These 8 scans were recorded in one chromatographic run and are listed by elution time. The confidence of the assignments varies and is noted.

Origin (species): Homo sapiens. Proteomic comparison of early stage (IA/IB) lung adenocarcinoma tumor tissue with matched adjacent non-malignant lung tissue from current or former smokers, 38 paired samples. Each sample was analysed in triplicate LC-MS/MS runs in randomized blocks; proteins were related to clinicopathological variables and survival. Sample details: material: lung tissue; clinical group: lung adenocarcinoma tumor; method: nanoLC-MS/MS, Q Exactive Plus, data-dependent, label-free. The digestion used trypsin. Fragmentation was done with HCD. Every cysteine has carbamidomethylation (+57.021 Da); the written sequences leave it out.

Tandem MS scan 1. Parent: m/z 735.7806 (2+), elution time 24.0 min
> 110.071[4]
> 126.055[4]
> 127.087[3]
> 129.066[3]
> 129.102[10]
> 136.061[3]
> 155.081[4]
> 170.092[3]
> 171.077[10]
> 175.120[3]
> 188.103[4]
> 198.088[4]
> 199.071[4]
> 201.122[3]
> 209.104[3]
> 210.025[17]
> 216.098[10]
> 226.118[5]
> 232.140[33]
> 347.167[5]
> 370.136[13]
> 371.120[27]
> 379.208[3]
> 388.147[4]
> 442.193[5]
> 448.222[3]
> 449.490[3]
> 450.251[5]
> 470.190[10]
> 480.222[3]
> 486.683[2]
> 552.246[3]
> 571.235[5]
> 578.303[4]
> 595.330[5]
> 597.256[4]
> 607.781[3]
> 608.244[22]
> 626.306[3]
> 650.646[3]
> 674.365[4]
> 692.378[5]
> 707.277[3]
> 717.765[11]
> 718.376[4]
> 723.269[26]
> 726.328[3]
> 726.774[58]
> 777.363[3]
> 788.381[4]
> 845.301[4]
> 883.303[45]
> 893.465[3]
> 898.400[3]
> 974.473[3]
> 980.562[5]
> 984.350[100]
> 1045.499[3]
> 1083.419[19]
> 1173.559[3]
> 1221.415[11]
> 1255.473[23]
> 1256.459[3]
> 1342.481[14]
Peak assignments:
- y1 +R, 175.120
- y2 +G, 232.140
- y3 +D, 347.167
- y5 +CT, 608.244
- y6 +N(+0.98), 723.269
- y7 +C, 883.303
- y8 +T, 984.350
- y9 +V, 1083.419
- y11 +GD, 1255.473
- b2 +QS, 216.098
- b4 +GD, 388.147
- b2-H2O, 198.088
- b2-NH3, 199.071
- b4-H2O, 370.136
- b4-NH3, 371.120
- b5-NH3, 470.190
- b6-NH3, 571.235
- b8-H2O, 845.301
- b11-H2O, 1221.415
- a2, 188.103
- p-H2O^2, 726.774
- internal VT, 201.122
Match: QSGDVTCN(+0.98)CTDGR (99%)
Calculated monoisotopic mass: 1469.5511 Da

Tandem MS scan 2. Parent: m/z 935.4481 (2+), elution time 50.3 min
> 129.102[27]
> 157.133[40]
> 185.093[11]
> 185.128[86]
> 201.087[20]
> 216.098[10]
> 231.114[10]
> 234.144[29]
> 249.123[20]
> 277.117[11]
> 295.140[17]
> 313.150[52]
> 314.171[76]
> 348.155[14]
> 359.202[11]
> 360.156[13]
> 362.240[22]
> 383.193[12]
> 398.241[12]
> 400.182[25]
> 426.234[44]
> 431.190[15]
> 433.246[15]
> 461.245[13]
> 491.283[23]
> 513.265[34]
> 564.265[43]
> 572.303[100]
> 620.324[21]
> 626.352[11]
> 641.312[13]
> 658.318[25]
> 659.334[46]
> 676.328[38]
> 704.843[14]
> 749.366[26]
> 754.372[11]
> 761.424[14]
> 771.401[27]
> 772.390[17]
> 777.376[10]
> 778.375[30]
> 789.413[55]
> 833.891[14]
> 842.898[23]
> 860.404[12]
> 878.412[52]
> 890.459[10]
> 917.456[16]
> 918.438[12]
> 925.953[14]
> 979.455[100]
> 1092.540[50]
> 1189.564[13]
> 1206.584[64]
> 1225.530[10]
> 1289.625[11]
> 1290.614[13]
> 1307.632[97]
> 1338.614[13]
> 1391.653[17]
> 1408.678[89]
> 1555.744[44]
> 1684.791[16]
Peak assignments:
- y2 +SK, 234.144
- y3 +K, 362.240
- y4 +E, 491.283
- y5 +E, 620.324
- y6 +E, 749.366
- y7 +E, 878.412
- y8 +T, 979.455
- y9 +L, 1092.540
- y10 +N, 1206.584
- y11 +T, 1307.632
- y12 +T, 1408.678
- y12^2, 704.843
- y13 +F, 1555.744
- y13^2, 778.375
- y14 +E, 1684.791
- y14^2, 842.898
- b2 +IA, 185.128
- b3 +E, 314.171
- b4 +F, 461.245
- b7 +TTN, 777.376
- b8 +L, 890.459
- y1-H2O, 129.102
- y7-H2O, 860.404
- y10-NH3, 1189.564
- y11-H2O, 1289.625
- y11-NH3, 1290.614
- y12-NH3, 1391.653
- y14-H2O^2, 833.891
- a2, 157.133
- a4, 433.246
- p-H2O^2, 925.953
- internal AE, 201.087
- internal TN, 216.098
- internal FT-H2O, 231.114
- internal FT, 249.123
- internal EF, 277.117
- internal AEF, 348.155
Match: IAEFTTNLTEEEEKSK as its M+1 isotope (90%)
Calculated monoisotopic mass: 1867.9051 Da

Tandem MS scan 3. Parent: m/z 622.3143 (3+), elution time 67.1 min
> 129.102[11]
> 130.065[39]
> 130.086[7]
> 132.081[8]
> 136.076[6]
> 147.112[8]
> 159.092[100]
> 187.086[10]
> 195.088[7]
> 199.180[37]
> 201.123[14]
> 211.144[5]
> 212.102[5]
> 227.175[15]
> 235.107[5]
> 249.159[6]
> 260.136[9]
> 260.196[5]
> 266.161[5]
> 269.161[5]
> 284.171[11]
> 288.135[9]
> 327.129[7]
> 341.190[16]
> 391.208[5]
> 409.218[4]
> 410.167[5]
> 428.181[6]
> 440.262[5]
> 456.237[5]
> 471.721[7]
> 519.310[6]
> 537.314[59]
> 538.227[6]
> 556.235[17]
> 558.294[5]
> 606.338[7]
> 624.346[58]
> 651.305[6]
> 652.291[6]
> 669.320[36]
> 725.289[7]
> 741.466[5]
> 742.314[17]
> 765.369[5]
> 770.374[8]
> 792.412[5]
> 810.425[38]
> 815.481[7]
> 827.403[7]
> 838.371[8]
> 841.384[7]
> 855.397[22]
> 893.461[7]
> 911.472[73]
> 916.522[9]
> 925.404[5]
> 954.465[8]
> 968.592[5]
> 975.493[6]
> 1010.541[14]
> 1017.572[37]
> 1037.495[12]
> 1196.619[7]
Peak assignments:
- y1 +K, 147.112
- y2 +H, 284.171
- y3 +G, 341.190
- y4 +V, 440.262
- y5 +P, 537.314
- y5^2, 269.161
- y6 +S, 624.346
- y7 +W, 810.425
- y8 +T, 911.472
- y8^2, 456.237
- y9 +V, 1010.541
- y10 +W, 1196.619
- b2 +IP, 211.144
- b6, 669.320
- b7 +W, 855.397
- b8 +V, 954.465
- y1-H2O, 129.102
- y1-NH3, 130.086
- y2-H2O, 266.161
- y6-H2O, 606.338
- y7-H2O, 792.412
- y8-H2O, 893.461
- b6-H2O, 651.305
- b6-NH3, 652.291
- b7-NH3, 838.371
- b9-H2O, 1037.495
- a7, 827.403
- internal GH, 195.088
- internal VT, 201.123
- internal TW, 288.135
- internal PN(+0.98)N, 327.129
- internal PVGH, 391.208
- internal PN(+0.98)NTQ, 556.235
- internal PN(+0.98)NTQW, 742.314
- imm(W), 159.092
Match: IPN(+0.98)NTQWVTWSPVGHK (55%); or IPNN(+0.98)TQWVTWSPVGHK (30%); or IPNNTQ(+0.98)WVTWSPVGHK (10%)

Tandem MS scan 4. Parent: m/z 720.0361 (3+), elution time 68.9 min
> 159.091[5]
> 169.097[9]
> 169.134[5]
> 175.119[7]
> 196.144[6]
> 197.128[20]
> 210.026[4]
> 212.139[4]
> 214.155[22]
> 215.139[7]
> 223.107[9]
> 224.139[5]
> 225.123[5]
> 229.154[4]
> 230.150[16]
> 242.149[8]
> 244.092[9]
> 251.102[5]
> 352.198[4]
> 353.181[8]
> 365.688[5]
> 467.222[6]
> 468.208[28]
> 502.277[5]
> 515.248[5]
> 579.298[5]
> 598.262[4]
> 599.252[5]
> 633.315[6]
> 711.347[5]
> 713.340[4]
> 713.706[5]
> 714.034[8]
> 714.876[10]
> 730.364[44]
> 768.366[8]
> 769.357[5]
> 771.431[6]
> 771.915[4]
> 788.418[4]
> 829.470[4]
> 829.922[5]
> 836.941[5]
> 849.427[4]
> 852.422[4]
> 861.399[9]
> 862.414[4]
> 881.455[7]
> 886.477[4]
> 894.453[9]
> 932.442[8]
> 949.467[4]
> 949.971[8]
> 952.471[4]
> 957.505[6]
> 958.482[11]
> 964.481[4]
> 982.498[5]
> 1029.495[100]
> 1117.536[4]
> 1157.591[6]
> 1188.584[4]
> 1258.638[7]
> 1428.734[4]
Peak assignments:
- y1 +R, 175.119
- y4 +QQA, 502.277
- y5 +M, 633.315
- y6 +P, 730.364
- y6^2, 365.688
- y7 +M, 861.399
- y8 +A, 932.442
- y9 +P, 1029.495
- y9^2, 515.248
- y10 +K, 1157.591
- y10^2, 579.298
- y11 +T, 1258.638
- y13 +GL, 1428.734
- y13^2, 714.876
- y15^2 +ML, 836.941
- y16^2 +D, 894.453
- y17^2 +Q, 958.482
- b2 +QI, 242.149
- y6-NH3, 713.340
- y17-H2O^2, 949.467
- y17-NH3^2, 949.971
- b2-H2O, 224.139
- b2-NH3, 225.123
- b3-H2O, 352.198
- b3-NH3, 353.181
- b4-H2O, 467.222
- b4-NH3, 468.208
- b5-H2O, 598.262
- b5-NH3, 599.252
- b6-H2O, 711.347
- b7-H2O, 768.366
- b7-NH3, 769.357
- b8-H2O, 881.455
- b9-H2O, 982.498
- a2, 214.155
- p-H2O^3, 713.706
- p-NH3^3, 714.034
- internal PA, 169.097
- internal LT-H2O, 197.128
- internal TK-H2O, 212.139
- internal LT, 215.139
- internal TK, 230.150
- internal QD, 244.092
Match: QIQDMLGLTKPAMPMQQAR as its M+1 isotope (90%)
Calculated monoisotopic mass: 2156.0904 Da

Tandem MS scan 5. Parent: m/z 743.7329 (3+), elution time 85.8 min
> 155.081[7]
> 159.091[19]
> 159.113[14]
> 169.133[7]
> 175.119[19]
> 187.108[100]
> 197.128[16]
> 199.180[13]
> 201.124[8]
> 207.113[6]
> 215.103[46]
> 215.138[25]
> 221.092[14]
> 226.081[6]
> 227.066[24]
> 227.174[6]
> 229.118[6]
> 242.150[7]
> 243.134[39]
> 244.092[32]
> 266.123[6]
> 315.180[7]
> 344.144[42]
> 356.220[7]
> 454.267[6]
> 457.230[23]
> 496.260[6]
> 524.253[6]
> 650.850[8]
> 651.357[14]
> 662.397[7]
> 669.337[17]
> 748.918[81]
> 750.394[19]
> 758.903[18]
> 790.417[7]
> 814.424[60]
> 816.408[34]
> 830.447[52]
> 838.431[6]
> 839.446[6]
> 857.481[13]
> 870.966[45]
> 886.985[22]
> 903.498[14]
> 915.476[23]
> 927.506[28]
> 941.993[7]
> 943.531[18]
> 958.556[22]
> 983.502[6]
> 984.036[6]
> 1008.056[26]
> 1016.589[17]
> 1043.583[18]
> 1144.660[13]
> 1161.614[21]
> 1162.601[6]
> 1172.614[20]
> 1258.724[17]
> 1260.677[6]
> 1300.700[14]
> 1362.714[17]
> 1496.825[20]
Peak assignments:
- y1 +R, 175.119
- y5, 669.337
- y6 +F, 816.408
- y7 +V, 915.476
- y8 +K, 1043.583
- y9 +E, 1172.614
- y10 +K, 1300.700
- y10^2, 650.850
- y12 +PV, 1496.825
- y12^2, 748.918
- y13^2 +Y, 830.447
- y14^2 +L, 886.985
- y15^2 +L, 943.531
- y16^2 +E, 1008.056
- b2 +DV, 215.103
- b3 +E, 344.144
- b4 +L, 457.230
- a2, 187.108
- internal PV-CO, 169.133
- internal PV, 197.128
- internal LL-CO, 199.180
- internal SL, 201.124
- internal EL-CO, 215.138
- internal LL, 227.174
- internal VE, 229.118
- internal EL, 243.134
- internal ELL, 356.220
- internal PVKE, 454.267
Match: DVELLYPVKEKVFYSLMR (99%)
Calculated monoisotopic mass: 2228.1915 Da

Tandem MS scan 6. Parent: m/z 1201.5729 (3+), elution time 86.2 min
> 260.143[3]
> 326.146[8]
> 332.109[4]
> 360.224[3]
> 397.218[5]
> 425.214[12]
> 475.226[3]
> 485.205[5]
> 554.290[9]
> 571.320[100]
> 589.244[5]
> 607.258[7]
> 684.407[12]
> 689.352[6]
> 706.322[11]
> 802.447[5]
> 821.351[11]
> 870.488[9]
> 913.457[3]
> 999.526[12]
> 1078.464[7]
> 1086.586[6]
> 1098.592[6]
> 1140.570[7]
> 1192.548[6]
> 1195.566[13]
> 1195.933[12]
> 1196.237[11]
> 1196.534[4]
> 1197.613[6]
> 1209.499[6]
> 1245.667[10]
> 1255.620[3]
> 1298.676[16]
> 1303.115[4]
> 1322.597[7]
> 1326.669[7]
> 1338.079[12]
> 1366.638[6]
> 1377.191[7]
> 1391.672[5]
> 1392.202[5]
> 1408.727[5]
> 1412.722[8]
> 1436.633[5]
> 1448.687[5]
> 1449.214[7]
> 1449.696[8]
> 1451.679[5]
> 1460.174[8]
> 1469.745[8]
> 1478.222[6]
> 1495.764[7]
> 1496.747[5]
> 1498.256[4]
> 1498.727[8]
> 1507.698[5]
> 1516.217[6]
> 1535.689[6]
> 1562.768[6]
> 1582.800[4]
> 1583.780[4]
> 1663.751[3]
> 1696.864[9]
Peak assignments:
- y3 +NVK, 360.224
- y5 +PN, 571.320
- y6 +I, 684.407
- y7 +W, 870.488
- y8 +E, 999.526
- y9 +V, 1098.592
- y10 +F, 1245.667
- y11 +Y, 1408.727
- y12 +S, 1495.764
- y13 +S, 1582.800
- y14 +N, 1696.864
- y19^2, 1140.570
- y22^2 +QML, 1326.669
- y24^2 +DE, 1448.687
- y25^2 +V, 1498.256
- y26^2 +E, 1562.768
- b5, 607.258
- b6 +V, 706.322
- b7 +D, 821.351
- b9 +EQ, 1078.464
- b10 +M, 1209.499
- b11 +L, 1322.597
- b12 +N, 1436.633
- b13 +V, 1535.689
- b14 +Q, 1663.751
- b23^2, 1366.638
- b25^2 +WI, 1516.217
- y5-NH3, 554.290
- y11-NH3, 1391.672
- b3-H2O, 332.109
- b5-H2O, 589.244
- b25-NH3^2, 1507.698
- p-NH3^3, 1195.566
- internal MK, 260.143
- internal PNN, 326.146
- internal PNNV, 425.214
- internal SSYF, 485.205
Match: MSMKEVDEQMLNVQNKNSSYFVEWIPNNVK as its M+1 isotope (85%); or something unlisted (15%)
Calculated monoisotopic mass: 3600.7051 Da

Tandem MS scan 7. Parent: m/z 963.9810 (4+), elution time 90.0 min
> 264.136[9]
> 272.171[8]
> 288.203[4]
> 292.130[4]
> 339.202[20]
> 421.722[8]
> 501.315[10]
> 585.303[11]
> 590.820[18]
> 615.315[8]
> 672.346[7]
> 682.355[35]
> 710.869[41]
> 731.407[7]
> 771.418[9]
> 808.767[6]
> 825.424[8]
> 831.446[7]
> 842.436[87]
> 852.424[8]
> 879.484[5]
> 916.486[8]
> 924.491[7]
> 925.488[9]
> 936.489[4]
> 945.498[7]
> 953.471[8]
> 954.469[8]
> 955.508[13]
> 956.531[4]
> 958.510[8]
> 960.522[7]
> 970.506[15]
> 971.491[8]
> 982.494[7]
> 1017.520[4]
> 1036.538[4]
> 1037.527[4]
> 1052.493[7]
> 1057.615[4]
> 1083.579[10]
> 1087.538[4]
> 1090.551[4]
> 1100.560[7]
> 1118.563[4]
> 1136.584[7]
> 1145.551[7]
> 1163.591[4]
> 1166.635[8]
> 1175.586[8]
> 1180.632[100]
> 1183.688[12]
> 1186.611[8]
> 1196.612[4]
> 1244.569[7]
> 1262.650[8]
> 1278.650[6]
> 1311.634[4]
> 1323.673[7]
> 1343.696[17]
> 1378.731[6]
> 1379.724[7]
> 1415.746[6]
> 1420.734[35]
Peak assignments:
- y2 +LR, 288.203
- y4 +VN, 501.315
- y7 +PED, 842.436
- y7^2, 421.722
- y9 +LQ, 1083.579
- y10 +P, 1180.632
- y10^2, 590.820
- y11 +Y, 1343.696
- y11^2, 672.346
- b6, 731.407
- b10, 1183.688
- y8-NH3, 953.471
- b5-NH3, 615.315
- b12-NH3, 1378.731
- b17-NH3^2, 1037.527
- internal YQ-CO, 264.136
- internal YQ, 292.130
- internal PLQ, 339.202
- y8-NH3 M+1, 954.469
- b12-NH3 M+1, 1379.724
Match: QVYQIVKPLNPN(+0.98)FCFLQCTSAYPLQPEDVNLR (50%); or QVYQIVKPLNPNFCFLQ(+0.98)CTSAYPLQPEDVNLR (30%); or QVYQIVKPLNPNFCFLQCTSAYPLQPEDVNLR as its M+1 isotope (5%); or something unlisted (15%)

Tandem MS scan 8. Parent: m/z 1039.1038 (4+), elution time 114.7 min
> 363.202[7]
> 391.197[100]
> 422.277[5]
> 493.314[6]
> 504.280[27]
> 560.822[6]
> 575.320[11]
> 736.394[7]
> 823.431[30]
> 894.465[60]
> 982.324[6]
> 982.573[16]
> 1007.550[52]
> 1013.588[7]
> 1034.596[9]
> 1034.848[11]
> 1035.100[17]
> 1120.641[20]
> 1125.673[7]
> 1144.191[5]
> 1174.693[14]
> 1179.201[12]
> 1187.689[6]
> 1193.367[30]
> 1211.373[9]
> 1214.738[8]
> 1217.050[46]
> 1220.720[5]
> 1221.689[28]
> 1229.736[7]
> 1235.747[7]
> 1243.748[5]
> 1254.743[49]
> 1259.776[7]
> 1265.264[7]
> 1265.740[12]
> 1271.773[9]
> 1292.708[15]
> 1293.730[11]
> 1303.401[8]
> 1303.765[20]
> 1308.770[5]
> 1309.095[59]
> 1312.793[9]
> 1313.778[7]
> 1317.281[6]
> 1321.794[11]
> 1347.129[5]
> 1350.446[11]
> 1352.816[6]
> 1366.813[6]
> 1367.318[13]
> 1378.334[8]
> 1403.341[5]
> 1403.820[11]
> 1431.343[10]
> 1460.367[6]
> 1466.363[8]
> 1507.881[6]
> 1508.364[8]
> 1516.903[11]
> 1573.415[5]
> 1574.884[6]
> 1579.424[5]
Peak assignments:
- y3 +FKK, 422.277
- y4 +A, 493.314
- y6 +NE, 736.394
- y7 +S, 823.431
- y8 +A, 894.465
- y9 +L, 1007.550
- y10 +L, 1120.641
- y10^2, 560.822
- y11 +T, 1221.689
- y32^3, 1193.367
- y33^3 +A, 1217.050
- y34^3 +I, 1254.743
- y35^3 +Y, 1309.095
- b3 +NLY, 391.197
- b4 +I, 504.280
- b5 +A, 575.320
- b12, 1292.708
- b24^2, 1366.813
- b26^2 +QA, 1466.363
- b27^2 +T, 1516.903
- b28^2 +L, 1573.415
- b33^3, 1220.720
- b11-H2O, 1187.689
- b27-H2O^2, 1507.881
- b27-NH3^2, 1508.364
- a3, 363.202
- p-NH3^4, 1034.596
- p-NH3^4 M+1, 1034.848
- p-NH3^4 M+2, 1035.100
- b24^2 M+1, 1367.318
Match: NLYIAGFSLLLSFLLRRLVTLISQQATLLASNEAFKK as its M+1 isotope (90%)
Calculated monoisotopic mass: 4151.3875 Da